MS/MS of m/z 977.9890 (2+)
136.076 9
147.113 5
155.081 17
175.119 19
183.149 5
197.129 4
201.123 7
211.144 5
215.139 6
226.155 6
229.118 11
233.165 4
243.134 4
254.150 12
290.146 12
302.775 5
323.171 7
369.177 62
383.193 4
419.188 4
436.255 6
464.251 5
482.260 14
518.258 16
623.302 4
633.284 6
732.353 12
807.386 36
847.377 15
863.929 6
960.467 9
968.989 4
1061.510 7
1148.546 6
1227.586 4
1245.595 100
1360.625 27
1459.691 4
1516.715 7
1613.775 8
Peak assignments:
* 155.081 = internal PG
* 175.119 = y1
* 183.149 = internal LP-CO
* 197.129 = internal TI-H2O
* 201.123 = a2
* 211.144 = internal LP
* 215.139 = internal TI
* 229.118 = b2
* 254.150 = internal PGV
* 290.146 = y2
* 369.177 = internal PGVD
* 383.193 = internal DLPG
* 419.188 = y3
* 518.258 = y4
* 623.302 = y11 2+
* 633.284 = y5
* 732.353 = y6
* 807.386 = y15 2+
* 847.377 = y7
* 863.929 = y16 2+
* 960.467 = y8
* 1061.510 = y9
* 1148.546 = y10
* 1227.586 = y11-H2O
* 1245.595 = y11
* 1360.625 = y12
* 1459.691 = y13
* 1516.715 = y14
* 1613.775 = y15
Putative peptide: IDLPGVDPSTIDVDVEDR
Probability correct: 0.99
PTMs: none; Cleavages seen: 16 of 17; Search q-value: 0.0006; Precursor neutral mass: 1953.963 Da

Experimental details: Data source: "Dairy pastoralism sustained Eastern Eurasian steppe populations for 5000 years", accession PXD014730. The digestion used trypsin. Data were collected on Q Exactive.